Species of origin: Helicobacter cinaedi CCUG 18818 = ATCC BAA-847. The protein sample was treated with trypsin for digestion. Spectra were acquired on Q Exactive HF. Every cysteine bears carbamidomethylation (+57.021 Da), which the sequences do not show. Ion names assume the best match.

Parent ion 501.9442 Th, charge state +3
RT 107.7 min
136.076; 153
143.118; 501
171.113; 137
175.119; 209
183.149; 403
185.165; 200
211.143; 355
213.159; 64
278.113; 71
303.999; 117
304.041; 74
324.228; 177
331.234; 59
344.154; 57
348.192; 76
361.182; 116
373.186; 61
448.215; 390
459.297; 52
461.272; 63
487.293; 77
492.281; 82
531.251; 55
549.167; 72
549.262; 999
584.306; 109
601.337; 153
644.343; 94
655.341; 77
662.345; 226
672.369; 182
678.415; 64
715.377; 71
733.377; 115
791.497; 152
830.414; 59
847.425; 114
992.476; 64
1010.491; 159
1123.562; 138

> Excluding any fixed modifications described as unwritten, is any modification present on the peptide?
No, none to report.

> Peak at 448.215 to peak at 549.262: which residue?
Delta = 101.047; match: threonine (T) (residue mass 101.048).

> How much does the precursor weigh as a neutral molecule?
Computed: 1502.811 Da. Method: (m/z − 1.00728) × 3.

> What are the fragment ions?
175.119 [y1 +R]; 361.182 [y3 +GE]; 448.215 [y4 +S]; 549.262 [y5 +T]; 662.345 [y6 +L]; 733.377 [y7 +A]; 847.425 [y8 +N]; 1010.491 [y9 +Y]; 1123.562 [y10 +L]; 171.113 [b2 +AV]; 344.154 [y3-17]; 531.251 [y5-18]; 644.343 [y6-18]; 715.377 [y7-18]; 992.476 [y9-18]; 143.118 [a2]; 183.149 [int. PL-28]; 211.143 [int. PL]; 278.113 [int. YN]; 324.228 [int. PLL]; 487.293 [int. PLLY]; 601.337 [int. PLLYN]; 672.369 [int. PLLYNA]; 136.076 [imm. Y]

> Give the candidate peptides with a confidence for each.
AVPLLYNALTSGER
How sure: almost certain, 99%

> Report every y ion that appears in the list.
y1, y3, y4, y5, y6, y7, y8, y9 and y10.

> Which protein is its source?
Secreted protein (hcp, A0AAI8MNA1), residues 77 to 90.